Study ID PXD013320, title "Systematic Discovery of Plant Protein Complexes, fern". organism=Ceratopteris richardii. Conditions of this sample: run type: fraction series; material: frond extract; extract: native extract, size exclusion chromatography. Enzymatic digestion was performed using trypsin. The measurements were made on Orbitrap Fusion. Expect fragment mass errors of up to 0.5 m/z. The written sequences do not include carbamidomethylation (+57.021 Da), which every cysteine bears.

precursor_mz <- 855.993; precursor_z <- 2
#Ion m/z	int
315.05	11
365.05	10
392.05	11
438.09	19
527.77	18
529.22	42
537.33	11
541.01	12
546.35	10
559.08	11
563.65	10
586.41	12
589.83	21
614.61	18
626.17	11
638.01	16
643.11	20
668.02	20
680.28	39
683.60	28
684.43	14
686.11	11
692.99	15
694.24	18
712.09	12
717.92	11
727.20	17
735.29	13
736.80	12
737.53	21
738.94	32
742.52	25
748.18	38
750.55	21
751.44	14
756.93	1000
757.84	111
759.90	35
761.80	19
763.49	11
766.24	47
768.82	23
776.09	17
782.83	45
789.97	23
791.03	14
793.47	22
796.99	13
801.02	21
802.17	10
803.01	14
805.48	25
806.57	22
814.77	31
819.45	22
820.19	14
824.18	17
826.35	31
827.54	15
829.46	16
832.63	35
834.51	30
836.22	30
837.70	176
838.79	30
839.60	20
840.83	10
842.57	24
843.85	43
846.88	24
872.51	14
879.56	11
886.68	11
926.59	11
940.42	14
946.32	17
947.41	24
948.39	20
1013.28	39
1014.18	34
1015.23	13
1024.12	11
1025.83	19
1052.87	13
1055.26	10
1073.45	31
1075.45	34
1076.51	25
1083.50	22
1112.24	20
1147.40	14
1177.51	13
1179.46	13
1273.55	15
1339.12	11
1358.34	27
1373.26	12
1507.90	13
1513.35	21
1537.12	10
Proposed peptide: VVPGPADKPTIVVQYK
Conf.: 90%
Share of listed intensity explained: 33% | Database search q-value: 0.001 | Protein match: Heat shock protein 70 (KP509_05G100400, A0A8T2V1A7) | Protein positions: 95-110 | Organism: Ceratopteris richardii | Neutral mass: 1709.971 Da
Assignments:
ion	m/z
y8	947.41
y14 2+	756.93
precursor-H2O 2+	846.88